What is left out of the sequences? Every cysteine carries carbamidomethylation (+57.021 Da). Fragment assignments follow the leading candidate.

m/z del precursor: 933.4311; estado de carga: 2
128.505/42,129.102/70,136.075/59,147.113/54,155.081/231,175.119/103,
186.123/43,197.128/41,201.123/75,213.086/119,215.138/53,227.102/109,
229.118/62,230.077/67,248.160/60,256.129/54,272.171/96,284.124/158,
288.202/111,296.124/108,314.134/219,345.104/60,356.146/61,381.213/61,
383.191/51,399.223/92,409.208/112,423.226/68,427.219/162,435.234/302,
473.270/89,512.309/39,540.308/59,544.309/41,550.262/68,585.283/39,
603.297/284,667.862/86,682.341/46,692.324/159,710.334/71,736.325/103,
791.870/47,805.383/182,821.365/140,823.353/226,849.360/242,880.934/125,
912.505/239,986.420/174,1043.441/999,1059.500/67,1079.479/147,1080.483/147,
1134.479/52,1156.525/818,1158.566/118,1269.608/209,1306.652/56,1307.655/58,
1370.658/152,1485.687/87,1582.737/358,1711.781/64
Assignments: 175.12: y1 +R, 272.17: y2 +P, 435.23: y3 +Y, 550.26: y4 +D, 736.33: y6 +GE, 823.35: y7 +S, 986.42: y8 +Y, 1043.44: y9 +G, 1156.53: y10 +I, 1269.61: y11 +I, 1370.66: y12 +T, 1485.69: y13 +D, 1582.74: y14 +P, 791.87: y14^2, 1711.78: y15 +E, 155.08: b2 +GP, 284.12: b3 +E, 710.33: b7, 692.32: b7-H2O, 256.13: a3, 682.34: a7, 197.13: int TI-H2O, 213.09: int PD, 215.14: int TI, 227.10: int PE, 296.12: int PDT-H2O, 314.13: int PDT, 427.22: int PDTI, 136.08: Y immonium
Likeliest peptide: GPEPDTIIGYSGEDYPR [99%]
Chemical formula: C82H120N20O30; Intensity explained: 62%; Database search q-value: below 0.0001

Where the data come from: The sample analysed here came from Mus musculus. Sample details: genotype: wild type. Proteins were proteolysed with trypsin. MS2 spectra: HCD, acquired on Q Exactive Plus.